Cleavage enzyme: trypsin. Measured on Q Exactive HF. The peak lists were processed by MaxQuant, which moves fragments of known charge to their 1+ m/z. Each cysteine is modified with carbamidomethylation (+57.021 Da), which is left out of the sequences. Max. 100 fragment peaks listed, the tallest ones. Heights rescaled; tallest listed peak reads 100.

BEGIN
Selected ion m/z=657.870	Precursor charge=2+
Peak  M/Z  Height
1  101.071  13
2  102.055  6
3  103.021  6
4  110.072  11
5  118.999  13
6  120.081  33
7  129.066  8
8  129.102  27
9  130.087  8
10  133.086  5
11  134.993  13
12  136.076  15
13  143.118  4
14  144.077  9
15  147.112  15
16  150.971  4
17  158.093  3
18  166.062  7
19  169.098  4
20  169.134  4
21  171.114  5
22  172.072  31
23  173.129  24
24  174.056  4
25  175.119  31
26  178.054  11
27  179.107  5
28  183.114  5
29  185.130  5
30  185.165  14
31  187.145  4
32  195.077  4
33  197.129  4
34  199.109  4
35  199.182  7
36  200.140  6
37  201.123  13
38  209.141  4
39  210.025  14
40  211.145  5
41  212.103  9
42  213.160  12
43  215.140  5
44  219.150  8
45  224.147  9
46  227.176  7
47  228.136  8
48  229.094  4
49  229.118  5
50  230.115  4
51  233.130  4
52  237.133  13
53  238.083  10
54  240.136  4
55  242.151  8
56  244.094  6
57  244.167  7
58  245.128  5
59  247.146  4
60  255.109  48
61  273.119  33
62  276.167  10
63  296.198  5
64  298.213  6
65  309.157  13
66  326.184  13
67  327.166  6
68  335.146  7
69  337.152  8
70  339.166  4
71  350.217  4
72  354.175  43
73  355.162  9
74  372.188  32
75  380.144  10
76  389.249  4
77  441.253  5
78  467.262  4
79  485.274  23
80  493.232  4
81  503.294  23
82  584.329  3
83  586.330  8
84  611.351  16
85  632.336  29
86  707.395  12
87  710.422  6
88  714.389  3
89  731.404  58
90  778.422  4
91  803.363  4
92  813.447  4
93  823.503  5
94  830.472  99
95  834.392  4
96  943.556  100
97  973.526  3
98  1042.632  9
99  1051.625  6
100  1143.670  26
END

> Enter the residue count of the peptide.
11 residues in total.

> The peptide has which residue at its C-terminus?
Arginine, i.e. R.

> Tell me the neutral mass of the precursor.
The expression (m/z − 1.00728) × 2 evaluates to 1313.725 Da.

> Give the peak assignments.
  175.119 y1
  276.167 y2
  389.249 y3
  503.294 y4
  632.336 y5
  731.404 y6
  830.472 y7
  943.556 y8
  1042.632 y9
  1143.670 y10
  172.072 b1
  273.119 b2
  372.188 b3
  485.274 b4
  158.093 y1-NH3
  813.447 y7-NH3
  255.109 b2-H2O
  354.175 b3-H2O
  355.162 b3-NH3
  467.262 b4-H2O
  144.077 a1
  173.129 int(TV-CO)
  183.114 int(TV-H2O)
  185.165 int(VI-CO)
  187.145 int(LT-CO)
  197.129 int(LT-H2O)
  200.140 int(NL-CO)
  201.123 int(TV)
  213.160 int(VI)
  215.140 int(LT)
  228.136 int(NL)
  229.118 int(VE)
  244.094 int(EN)
  101.071 immonium Q
  102.055 immonium E

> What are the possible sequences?
[+43.0058]-QTVIVVENLTR - probable

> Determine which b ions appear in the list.
b1, b2, b3 and b4.

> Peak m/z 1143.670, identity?
For m/z 1143.670, the assignment is y10: the last 10 residues (TVIVVENLTR), charge 1+.

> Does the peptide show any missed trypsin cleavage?
Missed cleavages: none.